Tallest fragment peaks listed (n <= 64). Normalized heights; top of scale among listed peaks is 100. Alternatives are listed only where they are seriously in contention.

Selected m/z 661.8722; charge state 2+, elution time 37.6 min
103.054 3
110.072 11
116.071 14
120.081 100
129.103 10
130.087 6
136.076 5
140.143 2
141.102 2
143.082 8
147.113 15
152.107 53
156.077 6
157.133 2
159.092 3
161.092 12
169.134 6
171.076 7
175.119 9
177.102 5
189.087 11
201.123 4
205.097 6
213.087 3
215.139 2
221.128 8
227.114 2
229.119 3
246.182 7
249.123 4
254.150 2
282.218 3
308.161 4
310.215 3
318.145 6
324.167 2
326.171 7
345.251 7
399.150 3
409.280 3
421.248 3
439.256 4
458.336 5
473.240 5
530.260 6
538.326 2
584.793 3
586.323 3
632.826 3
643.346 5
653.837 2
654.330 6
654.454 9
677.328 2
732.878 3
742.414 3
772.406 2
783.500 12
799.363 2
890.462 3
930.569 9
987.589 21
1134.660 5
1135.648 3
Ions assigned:
147.11: y1 +K
246.18: y2 +V
345.25: y3 +V
458.34: y4 +I
654.45: y5 +K(cr)
783.50: y6 +E
930.57: y7 +F
987.59: y8 +G
1134.66: y9 +F
189.09: b2 +ST
129.10: y1-H2O
130.09: y1-NH3
171.08: b2-H2O
318.15: b3-H2O
161.09: a2
308.16: a3
177.10: int FG-CO
205.10: int FG
221.13: int TF-CO
249.12: int TF
282.22: int K(cr)I-CO
310.22: int K(cr)I
326.17: int EK(cr)
409.28: int K(cr)IV
421.25: int EK(cr)I-H2O
439.26: int EK(cr)I
473.24: int FEK(cr)
530.26: int GFEK(cr)
538.33: int EK(cr)IV
586.32: int FEK(cr)I
120.08: immonium F
Likeliest peptide: STFGFEK(cr)IVVK (90%)
Modified residues: crotonylation on K7
Elemental formula: C64H99N13O17
Error: +1.3 ppm
Matched intensity: 63%
Bonds covered: 9 of 10
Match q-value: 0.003
Protein: Threonine--tRNA ligase (thrS, Q8XE27)
Position in protein: 409-419
Cleavage: one end was not made by the enzyme

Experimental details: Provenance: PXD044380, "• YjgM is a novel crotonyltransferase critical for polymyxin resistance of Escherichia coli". The sample originates from Escherichia coli. The sample: material: whole-cell protein; genotype: wild type; extract: crotonyl-lysine peptide enrichment. The protease used was trypsin. Instrument used: Q Exactive. Fragmentation used: HCD.